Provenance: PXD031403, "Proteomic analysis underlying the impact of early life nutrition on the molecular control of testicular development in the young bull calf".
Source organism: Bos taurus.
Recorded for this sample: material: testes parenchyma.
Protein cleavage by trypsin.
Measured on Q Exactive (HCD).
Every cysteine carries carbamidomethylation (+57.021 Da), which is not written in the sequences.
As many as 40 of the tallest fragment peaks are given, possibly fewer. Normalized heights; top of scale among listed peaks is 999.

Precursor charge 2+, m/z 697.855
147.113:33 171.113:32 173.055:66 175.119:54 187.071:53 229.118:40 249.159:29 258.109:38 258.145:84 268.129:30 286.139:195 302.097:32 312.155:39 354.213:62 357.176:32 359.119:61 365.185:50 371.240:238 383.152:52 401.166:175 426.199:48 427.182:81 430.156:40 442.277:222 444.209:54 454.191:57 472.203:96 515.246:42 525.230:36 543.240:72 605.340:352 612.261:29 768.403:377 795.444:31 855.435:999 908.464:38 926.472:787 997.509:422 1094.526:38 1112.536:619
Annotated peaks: 147.113 (y1) | 365.185 (y3) | 795.444 (y7) | 171.113 (b2) | 286.139 (b3) | 472.203 (b5) | 268.129 (b3-H2O) | 454.191 (b5-H2O) | 258.145 (a3) | 444.209 (a5)
Call: IGDEGQGFLIAM(+15.99)K (high)
PTMs: oxidation on M12
Chemical formula: C61H99N15O20S
Share of listed intensity explained: 11%
Backbone bonds with an ion: 6 of 12
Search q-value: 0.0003
From protein: Isobutyryl-CoA dehydrogenase, mitochondrial (ACAD8, Q0NXR6)
Precursor neutral mass: 1393.695 Da
Order not shown by the fragments: I1-G2, E4-G5, G7-I10, A11-M12